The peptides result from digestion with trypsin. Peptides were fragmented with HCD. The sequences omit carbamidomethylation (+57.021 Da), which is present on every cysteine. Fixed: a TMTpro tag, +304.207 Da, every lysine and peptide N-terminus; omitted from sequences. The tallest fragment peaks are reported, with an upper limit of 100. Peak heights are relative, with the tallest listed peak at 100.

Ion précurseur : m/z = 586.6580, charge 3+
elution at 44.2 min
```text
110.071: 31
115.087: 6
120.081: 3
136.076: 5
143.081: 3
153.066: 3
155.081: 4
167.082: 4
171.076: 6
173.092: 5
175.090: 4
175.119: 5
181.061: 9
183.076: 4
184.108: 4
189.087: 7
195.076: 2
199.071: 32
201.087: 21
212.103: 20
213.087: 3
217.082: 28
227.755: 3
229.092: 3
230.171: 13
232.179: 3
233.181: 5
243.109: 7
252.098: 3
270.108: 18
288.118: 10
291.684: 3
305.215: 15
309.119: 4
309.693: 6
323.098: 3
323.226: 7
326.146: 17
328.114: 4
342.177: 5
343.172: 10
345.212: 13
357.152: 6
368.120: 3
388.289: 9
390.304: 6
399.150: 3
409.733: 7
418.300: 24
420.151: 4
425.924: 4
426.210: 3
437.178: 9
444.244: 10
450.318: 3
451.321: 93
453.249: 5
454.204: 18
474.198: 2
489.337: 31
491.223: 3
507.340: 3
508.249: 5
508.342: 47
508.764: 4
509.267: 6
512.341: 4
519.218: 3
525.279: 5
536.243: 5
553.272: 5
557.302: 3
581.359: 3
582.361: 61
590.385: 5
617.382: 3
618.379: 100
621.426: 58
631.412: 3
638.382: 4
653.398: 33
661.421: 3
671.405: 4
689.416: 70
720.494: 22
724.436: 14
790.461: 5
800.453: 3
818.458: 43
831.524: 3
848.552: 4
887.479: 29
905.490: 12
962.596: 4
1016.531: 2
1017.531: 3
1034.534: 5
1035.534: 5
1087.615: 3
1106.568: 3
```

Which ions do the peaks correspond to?
115.087: int AA-28
143.081: int AA
173.092: int AE-28
183.076: int AE-18
189.087: int ES-28
199.071: int ES-18
201.087: int AE
217.082: int ES
270.108: int AES-18
288.118: int AES
291.684: y2^2+
305.215: whole tag
390.304: a1
418.300: b1
451.321: y1
489.337: b2
582.361: y2
590.385: a3
618.379: b3
653.398: y3
661.421: a4
671.405: b4-18
689.416: b4
724.436: y4
790.461: a5
800.453: b5-18
818.458: b5
887.479: b6-18
905.490: b6
1016.531: b7-18
1017.531: b7-18 M+1
1034.534: b7
1035.534: b7 M+1

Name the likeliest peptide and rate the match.
1. LAEAESEAAMK (almost certain)

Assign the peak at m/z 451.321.
That peak, m/z 451.321, is y1: the last residue (K), charge 1+.

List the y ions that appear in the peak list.
y1, y2, y3 and y4.

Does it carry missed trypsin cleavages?
Missed cleavages: none.

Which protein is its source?
Iron-sulfur cluster co-chaperone protein HscB (HSCB, Q8IWL3), residues 172 to 182.